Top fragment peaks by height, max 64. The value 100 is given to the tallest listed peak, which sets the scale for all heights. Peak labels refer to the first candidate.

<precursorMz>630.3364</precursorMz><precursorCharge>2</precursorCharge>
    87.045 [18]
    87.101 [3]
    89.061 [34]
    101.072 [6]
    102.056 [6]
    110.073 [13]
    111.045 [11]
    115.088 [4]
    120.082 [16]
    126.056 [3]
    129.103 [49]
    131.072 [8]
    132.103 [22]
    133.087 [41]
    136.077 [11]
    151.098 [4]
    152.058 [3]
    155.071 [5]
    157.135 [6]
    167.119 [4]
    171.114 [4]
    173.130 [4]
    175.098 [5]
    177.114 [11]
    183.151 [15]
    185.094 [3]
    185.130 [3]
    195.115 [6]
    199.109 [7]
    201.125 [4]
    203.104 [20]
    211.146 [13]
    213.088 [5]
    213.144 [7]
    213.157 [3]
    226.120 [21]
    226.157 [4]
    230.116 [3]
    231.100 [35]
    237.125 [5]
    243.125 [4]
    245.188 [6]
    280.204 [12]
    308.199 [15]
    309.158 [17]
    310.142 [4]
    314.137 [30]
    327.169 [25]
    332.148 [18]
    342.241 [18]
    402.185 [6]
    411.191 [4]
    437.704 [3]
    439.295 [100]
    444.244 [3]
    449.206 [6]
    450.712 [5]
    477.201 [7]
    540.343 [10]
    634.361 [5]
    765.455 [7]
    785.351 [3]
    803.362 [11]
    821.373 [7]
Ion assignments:
132.103 → y1 +L
245.188 → y2 +I
342.241 → y3 +P
439.295 → y4 +P
540.343 → y5 +T
765.455 → y7 +PQ
231.100 → b2 +TE
332.148 → b3 +T
821.373 → b7
213.088 → b2-H2O
314.137 → b3-H2O
477.201 → b4-H2O
803.362 → b7-H2O
203.104 → a2
308.199 → int PPI
309.158 → int PQT-H2O
327.169 → int PQT
634.361 → int PQTPPI
101.072 → Q immonium
102.056 → E immonium
136.077 → Y immonium
Best match: TETYPQTPPIL - 99%
Formula: C58H90N12O19
Theoretical neutral mass: 1258.6445 Da
Bond coverage: 8 of 10
Source protein: RWD domain-containing protein 4 (RWDD4, Q6NW29)
Residues: 52-62
Neutral mass: 1258.658 Da

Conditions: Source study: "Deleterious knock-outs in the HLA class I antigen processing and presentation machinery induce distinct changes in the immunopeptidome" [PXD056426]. Taxon: Homo sapiens. Experimental condition: strain: HAP1; material: cultured cells; extract: HLA class I immunopeptides (W6/32 immunoprecipitation). There was no protease digestion in this experiment. Spectra were acquired by HCD fragmentation; the instrument was Q Exactive HF.